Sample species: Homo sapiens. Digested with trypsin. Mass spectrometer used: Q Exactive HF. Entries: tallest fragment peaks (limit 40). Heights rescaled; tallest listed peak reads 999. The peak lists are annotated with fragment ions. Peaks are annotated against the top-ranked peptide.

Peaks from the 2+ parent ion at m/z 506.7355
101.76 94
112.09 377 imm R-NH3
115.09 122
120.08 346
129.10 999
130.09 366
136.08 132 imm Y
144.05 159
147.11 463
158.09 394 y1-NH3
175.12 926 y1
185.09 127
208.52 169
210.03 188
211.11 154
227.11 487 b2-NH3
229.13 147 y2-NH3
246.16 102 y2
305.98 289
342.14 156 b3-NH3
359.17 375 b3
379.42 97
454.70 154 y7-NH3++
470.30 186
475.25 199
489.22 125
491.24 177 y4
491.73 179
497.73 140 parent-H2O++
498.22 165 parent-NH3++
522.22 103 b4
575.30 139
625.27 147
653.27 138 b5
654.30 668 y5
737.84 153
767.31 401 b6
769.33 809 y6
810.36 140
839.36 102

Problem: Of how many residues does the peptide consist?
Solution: Peptide length = 8 residues.

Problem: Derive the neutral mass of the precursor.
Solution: From (m/z − 1.00728) × 2 we get 1011.456 Da.

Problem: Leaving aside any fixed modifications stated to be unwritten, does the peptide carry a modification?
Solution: Nope.

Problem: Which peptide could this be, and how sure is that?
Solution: SRDYMNAR, almost certain

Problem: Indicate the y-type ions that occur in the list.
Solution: y1, y2, y4, y5 and y6.

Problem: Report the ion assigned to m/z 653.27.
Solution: m/z 653.27 is assigned as b5, that is, the first 5 residues (SRDYM), charge 1+.

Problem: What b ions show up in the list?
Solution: b3, b4, b5 and b6.

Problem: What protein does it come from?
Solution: Cleavage stimulation factor subunit 3 (CSTF3, Q12996), residues 210 to 217.